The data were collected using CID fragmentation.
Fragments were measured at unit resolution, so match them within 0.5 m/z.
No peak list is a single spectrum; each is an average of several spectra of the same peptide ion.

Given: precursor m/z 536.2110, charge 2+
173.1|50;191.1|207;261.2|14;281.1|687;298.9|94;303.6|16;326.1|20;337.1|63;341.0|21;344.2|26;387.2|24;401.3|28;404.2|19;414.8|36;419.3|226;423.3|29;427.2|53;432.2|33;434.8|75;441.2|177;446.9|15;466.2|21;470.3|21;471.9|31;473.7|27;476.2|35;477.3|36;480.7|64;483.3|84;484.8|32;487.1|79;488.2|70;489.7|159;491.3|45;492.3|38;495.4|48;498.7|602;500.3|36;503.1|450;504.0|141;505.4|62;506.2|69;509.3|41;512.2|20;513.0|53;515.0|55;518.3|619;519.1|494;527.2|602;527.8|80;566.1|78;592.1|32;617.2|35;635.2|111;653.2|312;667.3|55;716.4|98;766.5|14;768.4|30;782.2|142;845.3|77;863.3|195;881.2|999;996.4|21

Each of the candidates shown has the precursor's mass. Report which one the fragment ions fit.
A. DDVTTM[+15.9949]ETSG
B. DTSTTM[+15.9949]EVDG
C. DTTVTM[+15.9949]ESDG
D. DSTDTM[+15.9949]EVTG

It is B, DTSTTM[+15.9949]EVDG. b and y ions that find a matching peak: 1 for A, 10 for B, 4 for C and 5 for D.

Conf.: 0.99
Fragment annotation:
- 191.1: y2
- 387.2: b4-H2O
- 419.3: y4
- 506.2: b5
- 527.2: prec-H2O²⁺
- 566.1: y5
- 635.2: b6-H2O
- 653.2: b6
- 667.3: y6
- 768.4: y7
- 782.2: b7
- 863.3: b8-H2O
- 881.2: b8
- 996.4: b9